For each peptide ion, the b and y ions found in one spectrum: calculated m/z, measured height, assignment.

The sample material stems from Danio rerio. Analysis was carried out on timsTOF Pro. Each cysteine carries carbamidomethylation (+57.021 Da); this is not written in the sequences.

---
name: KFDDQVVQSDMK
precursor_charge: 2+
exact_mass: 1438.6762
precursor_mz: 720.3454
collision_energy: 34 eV
mz: [278.153, 480.212, 733.352, 391.198, 960.479, 806.408, 1047.510, 634.283, 1049.493, 393.180, 1293.578, 1162.537, 1164.520, 707.339, 608.271, 832.420]
intensity: [100, 56, 52, 34, 22, 18, 18, 14, 14, 13, 13, 7, 7, 7, 6, 6]
assignment: ["y2", "y4", "b6", "b3", "b8", "y7", "b9", "b5", "y9", "y3", "b11", "b10", "y10", "y6", "y5", "b7"]

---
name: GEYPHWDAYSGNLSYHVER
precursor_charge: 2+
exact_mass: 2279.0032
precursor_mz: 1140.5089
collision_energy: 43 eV
mz: [447.187, 540.289, 703.352, 885.353, 770.326, 1074.533, 1161.565, 1119.453, 584.246, 790.384]
intensity: [100, 46, 40, 38, 36, 35, 32, 30, 29, 20]
assignment: ["b4", "y4", "y5", "b7", "b6", "y9", "y10", "b9", "b5", "y6"]

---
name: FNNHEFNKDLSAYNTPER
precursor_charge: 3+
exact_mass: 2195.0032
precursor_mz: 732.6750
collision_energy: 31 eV
mz: [616.305, 262.119, 647.325, 573.752, 790.860, 642.263, 513.220, 850.405, 779.368, 525.764, 709.328, 937.437, 847.882, 1011.453, 777.881, 1146.496, 673.810, 842.402, 376.162, 401.214, 903.374, 1050.521, 502.262, 516.238, 967.953, 1417.650, 1031.469, 789.331, 1165.548, 630.294]
intensity: [100, 99, 60, 53, 48, 47, 43, 42, 40, 39, 34, 34, 32, 31, 31, 31, 28, 26, 23, 23, 21, 21, 20, 19, 18, 18, 9, 9, 9, 7]
assignment: ["y5", "b2", "y11++", "b9++", "b13++", "b5", "b4", "y7", "y6", "y9++", "b12++", "y8", "b14++", "b17++", "y13++", "b9", "b11++", "y14++", "b3", "y3", "b7", "y9", "y4", "b8++", "y16++", "b12", "b8", "b6", "y10", "b10++"]

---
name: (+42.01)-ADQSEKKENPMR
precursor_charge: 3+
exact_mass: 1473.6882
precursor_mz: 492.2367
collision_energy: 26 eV
mz: [559.785, 681.328, 517.255, 774.393, 646.298, 451.747, 403.212, 229.082, 829.405, 306.159, 516.269, 623.814, 479.727, 1072.491, 387.700, 1031.530, 701.310, 357.140, 902.488, 444.173, 1118.562]
intensity: [100, 78, 76, 69, 65, 55, 46, 41, 37, 36, 35, 33, 25, 24, 21, 20, 14, 14, 13, 12, 5]
assignment: ["y9++", "y11++", "y4", "y6", "y5", "y7++", "y3", "b2", "b7", "y2", "y8++", "y10++", "b8++", "b9", "y6++", "y8", "b6", "b3", "y7", "b4", "y9"]

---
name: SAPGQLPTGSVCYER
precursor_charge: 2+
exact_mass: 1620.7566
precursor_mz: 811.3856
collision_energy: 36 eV
mz: [554.293, 813.356, 313.151, 1068.478, 1309.620, 256.129, 467.225, 627.255, 870.377, 1181.562, 726.324, 971.425, 304.162, 441.209]
intensity: [100, 82, 65, 58, 58, 55, 53, 51, 51, 27, 18, 18, 16, 16]
assignment: ["b6", "y6", "b4", "y9", "y11", "b3", "y3", "y4", "y7", "y10", "y5", "y8", "y2", "b5"]